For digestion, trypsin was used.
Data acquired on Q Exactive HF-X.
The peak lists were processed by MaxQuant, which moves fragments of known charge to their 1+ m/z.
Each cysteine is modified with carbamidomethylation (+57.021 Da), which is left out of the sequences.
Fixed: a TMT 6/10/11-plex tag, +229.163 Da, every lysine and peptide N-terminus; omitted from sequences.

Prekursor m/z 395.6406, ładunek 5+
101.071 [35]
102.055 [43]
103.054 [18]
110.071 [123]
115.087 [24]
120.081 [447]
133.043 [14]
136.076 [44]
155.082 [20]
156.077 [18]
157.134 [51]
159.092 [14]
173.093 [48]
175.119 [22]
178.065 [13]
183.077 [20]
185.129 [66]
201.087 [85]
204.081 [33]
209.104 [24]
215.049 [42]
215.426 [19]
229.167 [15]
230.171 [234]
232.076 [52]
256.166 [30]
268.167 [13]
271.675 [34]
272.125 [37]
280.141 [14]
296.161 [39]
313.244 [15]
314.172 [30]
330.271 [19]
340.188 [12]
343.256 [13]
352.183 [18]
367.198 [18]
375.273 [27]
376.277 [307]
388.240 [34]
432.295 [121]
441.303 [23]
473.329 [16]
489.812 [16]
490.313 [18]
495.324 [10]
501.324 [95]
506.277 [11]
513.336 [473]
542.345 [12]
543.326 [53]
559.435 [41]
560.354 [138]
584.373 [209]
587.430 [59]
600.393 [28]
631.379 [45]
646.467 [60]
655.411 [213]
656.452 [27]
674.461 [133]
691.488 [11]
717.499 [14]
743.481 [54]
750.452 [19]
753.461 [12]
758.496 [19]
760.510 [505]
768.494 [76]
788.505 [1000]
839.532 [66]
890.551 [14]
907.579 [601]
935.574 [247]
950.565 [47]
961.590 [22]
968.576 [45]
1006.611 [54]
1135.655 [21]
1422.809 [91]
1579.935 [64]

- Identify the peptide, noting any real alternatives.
  KSNFAEALAAHK - 99%

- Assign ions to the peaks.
  102.055  Imm-E
110.071  Imm-H
120.081  Imm-F
157.134  int(AL-CO)
173.093  int(AE-CO)
183.077  int(AE-H2O)
185.129  int(AL)
201.087  int(AE)
209.104  int(AH)
230.171  intact tag
256.166  int(ALA)
272.125  int(AEA)
280.141  int(AAH)
296.161  int(EAL-H2O)
314.172  int(EAL)
376.277  y1
495.324  y2-H2O
513.336  y2
559.435  a1
584.373  y3
587.430  b1
646.467  a2
655.411  y4
656.452  b2-H2O
674.461  b2
760.510  a3
768.494  y5
788.505  b3
839.532  y6
907.579  a4
935.574  b4
950.565  y7-H2O
968.576  y7
1006.611  b5
1135.655  b6

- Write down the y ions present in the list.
  y1, y2, y3, y4, y5, y6 and y7.

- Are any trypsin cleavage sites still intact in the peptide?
  missed=1; after K1.

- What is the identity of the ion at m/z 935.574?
  Identity of m/z 935.574: b4 - the first 4 residues (KSNF), charge 1+.

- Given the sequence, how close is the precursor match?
  The theoretical m/z is 395.6406, which gives an error of 0.0 ppm.